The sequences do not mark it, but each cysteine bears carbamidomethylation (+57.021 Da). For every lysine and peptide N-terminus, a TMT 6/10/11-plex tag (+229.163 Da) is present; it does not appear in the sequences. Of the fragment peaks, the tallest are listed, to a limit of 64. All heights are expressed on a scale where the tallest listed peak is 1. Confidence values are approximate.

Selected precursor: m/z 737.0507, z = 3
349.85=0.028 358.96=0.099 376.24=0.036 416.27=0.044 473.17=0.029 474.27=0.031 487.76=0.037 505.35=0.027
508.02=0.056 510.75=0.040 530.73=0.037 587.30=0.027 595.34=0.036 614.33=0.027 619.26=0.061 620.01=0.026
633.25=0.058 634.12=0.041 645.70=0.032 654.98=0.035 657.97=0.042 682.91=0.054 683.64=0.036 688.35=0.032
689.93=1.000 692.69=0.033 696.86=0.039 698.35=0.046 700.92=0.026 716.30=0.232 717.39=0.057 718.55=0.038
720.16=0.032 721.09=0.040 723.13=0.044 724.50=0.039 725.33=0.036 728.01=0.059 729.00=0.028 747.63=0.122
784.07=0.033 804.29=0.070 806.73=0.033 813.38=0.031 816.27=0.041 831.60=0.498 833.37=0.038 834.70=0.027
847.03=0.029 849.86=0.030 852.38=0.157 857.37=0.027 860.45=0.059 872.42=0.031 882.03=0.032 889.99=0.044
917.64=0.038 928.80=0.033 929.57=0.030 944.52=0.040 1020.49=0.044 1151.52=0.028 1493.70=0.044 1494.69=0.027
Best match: EFLQLCMNIDPNEK - 99%
Modified residues: only the fixed ones; Calculated mass: 2208.1325 Da; Explained intensity: 61%; Bonds covered: 9 of 13; Precursor neutral mass: 2208.130 Da
Fragment assignments:
358.96,y(4)^2 or b(1)
376.24,y(1)
505.35,y(2)
595.34,y(8)^2
633.25,b(8)^2
689.93,b(9)^2
698.35,y(4)-H2O
716.30,y(4)
717.39,y(4) M+1
747.63,b(10)^2
813.38,y(5)-H2O
831.60,y(5)
852.38,y(12)^2
860.45,b(5)
944.52,y(6)
1020.49,b(6)
1151.52,b(7)
1493.70,b(10)
1494.69,b(10) M+1

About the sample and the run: The analysed material came from Saccharomyces cerevisiae. The sample: run type: fraction series; method: TMT 2-plex, multinotch SPS-MS3, Orbitrap Fusion; fraction: super-fraction 7. Expect fragment mass errors of up to 0.5 m/z.